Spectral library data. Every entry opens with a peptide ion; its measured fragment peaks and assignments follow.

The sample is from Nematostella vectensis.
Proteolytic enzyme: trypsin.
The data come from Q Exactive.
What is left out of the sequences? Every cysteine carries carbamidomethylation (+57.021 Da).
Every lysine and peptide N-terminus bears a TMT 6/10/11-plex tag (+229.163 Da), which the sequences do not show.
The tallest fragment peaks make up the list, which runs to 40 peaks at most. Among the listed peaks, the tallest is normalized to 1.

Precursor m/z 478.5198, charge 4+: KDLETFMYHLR
MZ=102.055|INT=0.086 [immonium E]
MZ=104.053|INT=0.310 [immonium M]
MZ=110.071|INT=0.410 [immonium H]
MZ=120.080|INT=1.000 [immonium F]
MZ=136.075|INT=0.501 [immonium Y]
MZ=158.091|INT=0.053 [y1-NH3]
MZ=175.118|INT=0.348 [y1]
MZ=221.127|INT=0.044
MZ=223.154|INT=0.036 [int. HL-CO]
MZ=230.169|INT=0.104 [cleaved tag]
MZ=248.179|INT=0.084
MZ=251.149|INT=0.058 [int. HL]
MZ=288.201|INT=0.250 [y2]
MZ=294.664|INT=0.080 [y4(2+)]
MZ=301.128|INT=0.117 [int. YH]
MZ=376.273|INT=0.049
MZ=408.233|INT=0.076 [y3-NH3]
MZ=419.055|INT=0.150
MZ=425.260|INT=0.532 [y3]
MZ=432.168|INT=0.049 [int. MYH]
MZ=489.357|INT=0.056
MZ=560.838|INT=0.054
MZ=571.294|INT=0.037 [y4-NH3]
MZ=587.844|INT=0.094 [b6-H2O(2+)]
MZ=588.320|INT=0.416 [y4]
MZ=702.451|INT=0.438 [b2]
MZ=719.362|INT=0.242 [y5]
MZ=787.446|INT=0.054
MZ=815.535|INT=0.260 [b3]
MZ=866.426|INT=0.052 [y6]
MZ=916.582|INT=0.172 [a4]
MZ=944.577|INT=0.612 [b4]
MZ=1001.599|INT=0.112
MZ=1017.629|INT=0.302 [a5]
MZ=1027.615|INT=0.320 [b5-H2O]
MZ=1045.624|INT=0.613 [b5]
MZ=1164.697|INT=0.273 [a6]
MZ=1192.692|INT=0.350 [b6]
MZ=1323.730|INT=0.082 [b7]
MZ=1433.945|INT=0.103
Confidence: very high, 99%

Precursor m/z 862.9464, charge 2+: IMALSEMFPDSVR
MZ=104.053|INT=0.040 [immonium M]
MZ=120.080|INT=0.099 [immonium F]
MZ=158.091|INT=0.048 [y1-NH3]
MZ=175.118|INT=0.279 [y1]
MZ=176.159|INT=0.141
MZ=188.159|INT=0.101
MZ=213.086|INT=0.038 [int. PD]
MZ=230.169|INT=1.000 [cleaved tag]
MZ=300.117|INT=0.046 [int. PDS]
MZ=315.257|INT=0.286 [a1]
MZ=343.252|INT=0.443 [b1]
MZ=361.218|INT=0.456 [y3]
MZ=376.274|INT=0.126
MZ=430.283|INT=0.041
MZ=433.294|INT=0.048
MZ=446.297|INT=0.040 [a2]
MZ=456.336|INT=0.045
MZ=474.292|INT=0.239 [b2]
MZ=545.331|INT=0.217 [b3]
MZ=547.337|INT=0.071
MZ=556.269|INT=0.073 [y5-NH3]
MZ=573.296|INT=0.079 [y5]
MZ=658.411|INT=0.117 [b4]
MZ=720.365|INT=0.042 [y6]
MZ=745.443|INT=0.054 [b5]
MZ=851.402|INT=0.095 [y7]
MZ=854.010|INT=0.040
MZ=856.477|INT=0.040 [b6-H2O]
MZ=874.485|INT=0.178 [b6]
MZ=980.446|INT=0.037 [y8]
MZ=1005.525|INT=0.167 [b7]
MZ=1067.478|INT=0.118 [y9]
MZ=1152.592|INT=0.122 [b8]
MZ=1180.554|INT=0.082 [y10]
MZ=1251.596|INT=0.120 [y11]
MZ=1364.654|INT=0.049
MZ=1382.633|INT=0.253 [y12]
MZ=1495.707|INT=0.058
MZ=1566.739|INT=0.078
MZ=1567.731|INT=0.324
Confidence: very high, 99%

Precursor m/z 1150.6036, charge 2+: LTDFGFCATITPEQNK
MZ=120.081|INT=0.052 [immonium F]
MZ=140.047|INT=0.052
MZ=175.118|INT=0.044
MZ=176.159|INT=0.112
MZ=188.159|INT=0.075
MZ=230.169|INT=1.000 [cleaved tag]
MZ=248.180|INT=0.039
MZ=315.258|INT=0.133 [a1]
MZ=343.253|INT=0.260 [b1]
MZ=376.274|INT=0.257 [y1]
MZ=444.300|INT=0.104 [b2]
MZ=490.316|INT=0.145 [y2]
MZ=559.327|INT=0.610 [b3]
MZ=601.346|INT=0.042 [y3-NH3]
MZ=618.375|INT=0.162 [y3]
MZ=706.394|INT=0.114 [b4]
MZ=763.415|INT=0.121 [b5]
MZ=827.443|INT=0.055 [y5-NH3]
MZ=844.469|INT=0.624 [y5]
MZ=882.492|INT=0.054 [a6]
MZ=901.491|INT=0.051
MZ=910.483|INT=0.132 [b6]
MZ=945.518|INT=0.253 [y6]
MZ=1042.514|INT=0.054 [a7]
MZ=1058.601|INT=0.067 [y7]
MZ=1070.513|INT=0.096 [b7]
MZ=1141.546|INT=0.083 [b8]
MZ=1142.095|INT=0.100 [parent-NH3(2+)]
MZ=1142.572|INT=0.125
MZ=1159.649|INT=0.077 [y8]
MZ=1224.587|INT=0.056 [b9-H2O]
MZ=1230.687|INT=0.057 [y9]
MZ=1242.596|INT=0.095 [b9]
MZ=1337.671|INT=0.053 [b10-H2O]
MZ=1355.684|INT=0.062 [b10]
MZ=1390.718|INT=0.055 [y10]
MZ=1412.720|INT=0.042
MZ=1438.712|INT=0.043 [b11-H2O]
MZ=1456.726|INT=0.074 [b11]
MZ=2143.071|INT=0.060
Confidence: very high, 99%

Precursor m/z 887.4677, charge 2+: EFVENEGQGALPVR
MZ=133.060|INT=0.317
MZ=136.075|INT=0.372
MZ=140.046|INT=0.184
MZ=169.133|INT=0.112
MZ=175.118|INT=0.452 [y1]
MZ=176.159|INT=0.127
MZ=186.112|INT=0.358
MZ=188.159|INT=0.113
MZ=197.128|INT=0.117
MZ=214.106|INT=0.377
MZ=214.118|INT=0.165
MZ=230.169|INT=0.795 [cleaved tag]
MZ=313.174|INT=0.178
MZ=331.216|INT=0.289 [a1]
MZ=354.211|INT=0.310 [y3-NH3]
MZ=359.211|INT=0.556 [b1]
MZ=370.195|INT=0.140
MZ=371.238|INT=0.227 [y3]
MZ=427.216|INT=0.175
MZ=476.813|INT=0.419
MZ=478.283|INT=0.118 [a2]
MZ=506.279|INT=0.329 [b2]
MZ=605.346|INT=0.208 [b3]
MZ=734.387|INT=0.198 [b4]
MZ=740.323|INT=0.157
MZ=797.459|INT=0.238 [y8]
MZ=848.430|INT=0.112 [b5]
MZ=977.471|INT=0.138 [b6]
MZ=1040.544|INT=0.129 [y10]
MZ=1169.584|INT=0.136 [y11]
MZ=1219.576|INT=0.185 [b9]
MZ=1268.659|INT=0.116 [y12]
MZ=1291.613|INT=0.176
MZ=1404.700|INT=0.134
MZ=1415.715|INT=0.113 [y13]
MZ=1416.720|INT=0.315
MZ=1545.768|INT=0.158
MZ=1616.798|INT=0.474
MZ=1617.800|INT=1.000
MZ=1756.906|INT=0.208
Confidence: very high, 99%

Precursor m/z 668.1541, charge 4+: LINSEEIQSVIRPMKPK
MZ=101.071|INT=0.085 [immonium Q]
MZ=102.055|INT=0.207 [immonium E]
MZ=110.071|INT=0.118
MZ=136.075|INT=0.074
MZ=159.091|INT=0.079
MZ=175.118|INT=0.068
MZ=176.159|INT=0.083
MZ=230.169|INT=0.452 [cleaved tag]
MZ=248.179|INT=0.073
MZ=315.257|INT=0.070 [a1]
MZ=343.253|INT=0.220 [b1]
MZ=376.274|INT=0.110 [y1]
MZ=456.336|INT=0.102 [b2]
MZ=473.327|INT=0.134 [y2]
MZ=570.379|INT=0.135 [b3]
MZ=786.451|INT=0.227 [b5]
MZ=837.826|INT=0.369
MZ=915.494|INT=0.425 [b6]
MZ=1058.675|INT=0.235 [y5]
MZ=1310.833|INT=0.086 [y7-NH3]
MZ=1327.863|INT=0.077 [y7]
MZ=1334.787|INT=0.468
MZ=1426.929|INT=0.127 [y8]
MZ=1496.930|INT=0.105 [y9-NH3]
MZ=1513.958|INT=0.394 [y9]
MZ=1624.993|INT=0.159 [y10-NH3]
MZ=1642.015|INT=0.510 [y10]
MZ=1755.100|INT=0.352 [y11]
MZ=1884.142|INT=0.225 [y12]
MZ=2013.192|INT=0.060 [y13]
MZ=2056.146|INT=0.103
MZ=2100.211|INT=0.149 [y14]
MZ=2197.250|INT=0.092 [b15]
MZ=2214.255|INT=0.178 [y15]
MZ=2327.337|INT=0.122 [y16]
MZ=2440.429|INT=0.077
MZ=2494.443|INT=0.077
MZ=2512.460|INT=1.000
MZ=2626.618|INT=0.124
MZ=2651.570|INT=0.179
Confidence: very high, 99%